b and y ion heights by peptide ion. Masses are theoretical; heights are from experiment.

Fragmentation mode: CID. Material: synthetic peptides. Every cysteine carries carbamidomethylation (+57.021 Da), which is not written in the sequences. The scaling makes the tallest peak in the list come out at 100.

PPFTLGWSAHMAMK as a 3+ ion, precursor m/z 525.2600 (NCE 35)
648.8134: 100 b12++ / 738.8600: 83 y13++ / 714.3336: 44 b13++ / 613.2948: 39 b11++ / 613.3344: 39 b6+ / 480.2309: 33 y4+ / 617.2898: 29 y5+ / 775.3589: 28 y7+ /
509.7335: 27 y9++ / 547.7745: 27 b10++ / 690.3336: 26 y12++ / 688.3269: 25 y6+ / 481.2228: 21 y8++ / 388.1831: 20 y7++ / 309.1485: 19 y5++ / 556.3130: 17 b5+ /
799.4138: 15 b7+ / 616.7994: 13 y11++ / 886.4457: 11 b8+ / 344.6671: 10 y6++ / 566.2755: 9 y10++ / 957.4828: 8 b9+ / 175.0988: 7 y3++ / 349.1904: 7 y3+ /
278.1533: 7 y2+ / 342.1812: 6 b3+ / 1018.4597: 4 y9+ / 195.1128: 3 b2+ / 961.4382: 2 y8+ / 1232.5914: 1 y11+ / 1131.5438: 1 y10+ / 1094.5417: 1 b10+ /
1296.6194: 1 b12+

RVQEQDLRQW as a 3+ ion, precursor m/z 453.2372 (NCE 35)
577.3073: 100 b9++ / 513.2780: 74 b4+ / 717.3679: 62 y5+ / 435.2274: 61 b7++ / 378.6854: 57 b6++ / 384.2354: 51 b3+ / 489.2568: 51 y3+ / 321.1719: 43 b5++ /
602.3409: 36 y4+ / 205.0972: 24 y1+ / 756.3635: 23 b6+ / 359.1876: 20 y5++ / 301.6741: 19 y4++ / 423.2169: 16 y6++ / 333.1557: 13 y2+ / 257.1426: 13 b4++ /
256.1768: 12 b2+ / 641.3365: 9 b5+ / 487.7382: 8 y7++ / 245.1321: 7 y3++ / 845.4265: 3 y6+ / 601.3016: 3 y9++ / 192.6213: 2 b3++ / 974.4690: 1 y7+ /
869.4476: 1 b7+

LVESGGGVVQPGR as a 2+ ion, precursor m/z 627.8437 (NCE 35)
329.1932: 100 y3+ / 926.4942: 80 b10+ / 556.3202: 75 y5+ / 457.2462: 68 y10++ / 457.2518: 68 y4+ / 798.4356: 48 b9+ / 699.3672: 45 b8+ / 913.4850: 33 y10+ /
521.7675: 32 y11++ / 1042.5276: 29 y11+ / 769.4315: 26 y8+ / 826.4530: 24 y9+ / 712.4100: 16 y7+ / 655.3886: 11 y6+ / 213.1598: 8 b2+ / 342.2024: 6 b3+ /
600.2988: 6 b7+ / 486.2558: 6 b5+ / 429.2344: 5 b4+ / 543.2773: 5 b6+ / 571.3016: 4 y12++ / 1080.5684: 1 b12+ / 1023.5469: 1 b11+ / 232.1404: 1 y2+ /
413.7301: 1 y9++ / 328.1979: 1 y6++ / 385.2194: 1 y8++ / 1141.5961: 1 y12+ / 356.7086: 1 y7++ / 175.1190: 1 y1+

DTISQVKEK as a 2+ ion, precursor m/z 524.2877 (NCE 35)
718.4094: 100 y6+ / 466.7742: 62 y8++ / 416.2504: 50 y7++ / 503.3188: 24 y4+ / 831.4935: 22 y7+ / 631.3774: 18 y5+ / 901.4625: 17 b8+ / 404.2504: 16 y3+ /
276.1554: 11 y2+ / 644.3250: 10 b6+ / 217.0819: 9 b2+ / 359.7083: 7 y6++ / 451.2349: 5 b8++ / 545.2566: 4 b5+ / 330.1660: 3 b3+ / 772.4199: 3 b7+ /
316.1923: 1 y5++ / 252.1630: 1 y4++ / 932.5411: 1 y8+ / 147.1128: 1 y1+